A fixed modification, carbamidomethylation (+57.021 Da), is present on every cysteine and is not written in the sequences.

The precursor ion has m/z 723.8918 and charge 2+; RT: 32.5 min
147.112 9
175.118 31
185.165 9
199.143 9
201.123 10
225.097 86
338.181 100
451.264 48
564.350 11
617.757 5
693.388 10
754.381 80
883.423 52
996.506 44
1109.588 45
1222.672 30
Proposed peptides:
1. SHLLIEPAGPGEAR [high, 90%]
Calculated monoisotopic mass: 1445.7627 Da | Error: +4.4 ppm | Share of listed intensity explained: 93% | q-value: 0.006 | Precursor neutral mass: 1445.769 Da
Matched peaks: {"y1": 175.118, "b2": 225.097, "b3": 338.181, "b4": 451.264, "b5": 564.350, "b6": 693.388, "y8": 754.381, "y9": 883.423, "y10": 996.506, "y11": 1109.588, "y12": 1222.672}

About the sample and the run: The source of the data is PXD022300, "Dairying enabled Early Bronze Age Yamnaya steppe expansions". The sample: organism: Homo sapiens; material: dental calculus (ancient). Proteolytic enzyme: trypsin. Measured on Q Exactive HF.